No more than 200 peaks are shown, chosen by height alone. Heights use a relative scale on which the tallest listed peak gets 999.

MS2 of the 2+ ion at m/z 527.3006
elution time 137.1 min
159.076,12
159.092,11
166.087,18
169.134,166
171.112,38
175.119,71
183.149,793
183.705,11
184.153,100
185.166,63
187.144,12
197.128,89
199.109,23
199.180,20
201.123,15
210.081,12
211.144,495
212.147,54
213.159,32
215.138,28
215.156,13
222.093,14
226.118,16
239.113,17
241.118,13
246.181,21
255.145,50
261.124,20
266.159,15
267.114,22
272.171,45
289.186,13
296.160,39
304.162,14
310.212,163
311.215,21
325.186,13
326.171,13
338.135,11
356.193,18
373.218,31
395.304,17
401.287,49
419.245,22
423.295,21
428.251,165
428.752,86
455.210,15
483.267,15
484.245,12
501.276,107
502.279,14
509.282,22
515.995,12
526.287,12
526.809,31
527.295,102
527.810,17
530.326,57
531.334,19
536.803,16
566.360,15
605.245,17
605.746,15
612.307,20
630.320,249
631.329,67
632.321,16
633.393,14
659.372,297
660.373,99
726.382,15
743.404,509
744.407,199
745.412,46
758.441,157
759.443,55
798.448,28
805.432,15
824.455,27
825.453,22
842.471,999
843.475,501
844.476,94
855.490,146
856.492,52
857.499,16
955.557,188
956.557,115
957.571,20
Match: TPVPEEILR
P(correct): 60%
Close rivals: TPPVEEILR - 35%
Neutral mass: 1052.587 Da
What each peak is under the best match:
- a2, 171.112
- y1, 175.119
- b2, 199.109
- y3, 401.287
- y7-H2O++, 419.245
- y7++, 428.251
- y7++ isotope, 428.752
- y4, 530.326
- y4 isotope, 531.334
- y5, 659.372
- y5 isotope, 660.373
- y7, 855.490
- y7 isotope, 856.492
- y7 2nd isotope, 857.499

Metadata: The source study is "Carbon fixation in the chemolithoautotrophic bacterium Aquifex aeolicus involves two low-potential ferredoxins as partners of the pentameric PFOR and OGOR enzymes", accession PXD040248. Organism: Aquifex aeolicus. The sample: strain: VF5; material: cells; medium: SME mineral medium with thiosulfate under H2/CO2; time: late exponential phase; extract: total protein extract (5% SDS), S-Trap digestion. For digestion, trypsin was used. Acquired on Q Exactive with HCD.